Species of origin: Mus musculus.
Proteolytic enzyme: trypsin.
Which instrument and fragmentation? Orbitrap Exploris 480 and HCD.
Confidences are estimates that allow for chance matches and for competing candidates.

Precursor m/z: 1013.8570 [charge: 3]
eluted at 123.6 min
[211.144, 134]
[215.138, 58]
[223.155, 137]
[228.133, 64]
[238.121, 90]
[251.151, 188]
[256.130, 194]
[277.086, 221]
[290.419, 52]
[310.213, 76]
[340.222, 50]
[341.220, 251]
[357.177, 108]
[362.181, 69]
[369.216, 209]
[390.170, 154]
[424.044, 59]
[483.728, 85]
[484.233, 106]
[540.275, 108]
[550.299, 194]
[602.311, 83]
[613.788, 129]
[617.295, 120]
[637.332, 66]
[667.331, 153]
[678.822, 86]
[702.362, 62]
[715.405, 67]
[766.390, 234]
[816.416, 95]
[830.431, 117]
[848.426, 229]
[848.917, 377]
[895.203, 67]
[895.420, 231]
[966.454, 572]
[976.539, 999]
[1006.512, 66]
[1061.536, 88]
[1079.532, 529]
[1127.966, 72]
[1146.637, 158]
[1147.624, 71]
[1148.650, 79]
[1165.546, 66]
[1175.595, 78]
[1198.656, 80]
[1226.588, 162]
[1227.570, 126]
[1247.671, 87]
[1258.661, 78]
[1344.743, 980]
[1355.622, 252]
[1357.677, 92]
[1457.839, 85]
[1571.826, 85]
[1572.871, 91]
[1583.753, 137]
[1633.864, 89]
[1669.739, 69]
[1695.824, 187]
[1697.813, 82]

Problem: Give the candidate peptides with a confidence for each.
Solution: HLEGLSEEAIM(ox)ELNLPTGIPIVYELDK
Match confidence: 0.99
Other possibilities: none in contention

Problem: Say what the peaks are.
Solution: int(LP) 211.144; a2 223.155; int(LN) 228.133; int(PTG-H2O) 238.121; b2 251.151; int(PTG) 256.130; int(M(ox)E) 277.086; int(PIV) 310.213; int(LNL) 341.220; int(ELN) 357.177; b3-H2O 362.181; int(LPTG) 369.216; int(IM(ox)E) 390.170; b9++ 483.728; b10++ 540.275; b5 550.299; b11++ 613.788; b6 637.332; y5 667.331; int(PIVYEL) 715.405; y6 766.390; b15++ 848.426; b8 895.420; b9 966.454; y8 976.539; b10-H2O 1061.536; b10 1079.532; y10 1146.637; b11 1226.588; y11 1247.671; y12 1344.743; b12 1355.622; y13 1457.839; b15 1695.824